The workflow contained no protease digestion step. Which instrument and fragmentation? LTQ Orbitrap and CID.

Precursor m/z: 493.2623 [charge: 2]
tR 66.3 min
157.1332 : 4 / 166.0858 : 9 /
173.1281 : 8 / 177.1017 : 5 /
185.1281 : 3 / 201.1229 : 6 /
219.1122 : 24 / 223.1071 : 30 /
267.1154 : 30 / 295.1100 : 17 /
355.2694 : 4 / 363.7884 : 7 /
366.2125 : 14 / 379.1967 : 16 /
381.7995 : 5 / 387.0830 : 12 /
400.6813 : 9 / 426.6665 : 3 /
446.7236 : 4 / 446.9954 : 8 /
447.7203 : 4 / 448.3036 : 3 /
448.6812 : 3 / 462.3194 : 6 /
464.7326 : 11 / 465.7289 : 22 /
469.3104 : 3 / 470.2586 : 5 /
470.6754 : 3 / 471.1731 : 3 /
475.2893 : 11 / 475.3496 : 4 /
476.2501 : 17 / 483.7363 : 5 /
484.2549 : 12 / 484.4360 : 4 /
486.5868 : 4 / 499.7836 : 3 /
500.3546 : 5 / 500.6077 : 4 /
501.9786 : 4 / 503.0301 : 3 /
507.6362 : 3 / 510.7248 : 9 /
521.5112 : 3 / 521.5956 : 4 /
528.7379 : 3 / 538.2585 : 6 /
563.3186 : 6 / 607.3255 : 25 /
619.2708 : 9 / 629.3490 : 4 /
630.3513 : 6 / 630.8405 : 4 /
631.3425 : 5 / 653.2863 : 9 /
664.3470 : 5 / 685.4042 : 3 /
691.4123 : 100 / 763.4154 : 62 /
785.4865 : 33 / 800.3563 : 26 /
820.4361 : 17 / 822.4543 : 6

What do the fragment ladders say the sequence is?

Precursor neutral mass is 984.510 Da (m/z 493.2623, charge state 2+).

Start at 19.018 (water plus a proton) and follow the y series from the C-terminus:
y1 166.0858: +147.0680 = F
y2 223.1071: +57.0213 = G
y(n) 379.1967: +156.0896 = tentatively R, or G + V, order unknown
y(n) 563.3186: +184.1219 = tentatively A + L/I, order unknown
y(n) 691.4123: +128.0937 = K
y(n) 822.4543: +131.0420 = M
Remainder from the last y ion to MH+: 163.06 = Y

b series, read from the N-terminus, beginning at a proton (1.007):
b2 295.1100: +294.1027 = tentatively F + M(+15.99), or M + Y, order unknown
b(n) 607.3255: +312.2155 = maybe R + R
b(n) 664.3470: +57.0215 = G
b(n) 763.4154: +99.0684 = V
b(n) 820.4361: +57.0207 = G
Last b ion to MH+ minus water: 147.07 = F

What the steps support is YMK(184.1219 Da)GVGF; they leave the rest open.

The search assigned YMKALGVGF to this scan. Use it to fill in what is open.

- AL: calculated 184.121, observed 184.1219
Whole peptide: calculated 984.510 Da, measured 984.510.

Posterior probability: 0.99
Ions assigned:
- 691.4123: y_7
- 763.4154: b_7
- 223.1071: y_2
- 267.1154: a_2
- 607.3255: b_5
- 295.1100: b_2
- 820.4361: b_8
- 379.1967: y_4
- 484.2549: precursor-18^2
- 166.0858: y_1
- 563.3186: y_6
- 822.4543: y_8
- 664.3470: b_6
Another precursor seems to contribute: ALFDGDPHL (2+), giving b_2 185.1281, y_3 366.2125, y_5 538.2585, b_6 619.2708, y_6 653.2863, y_7 800.3563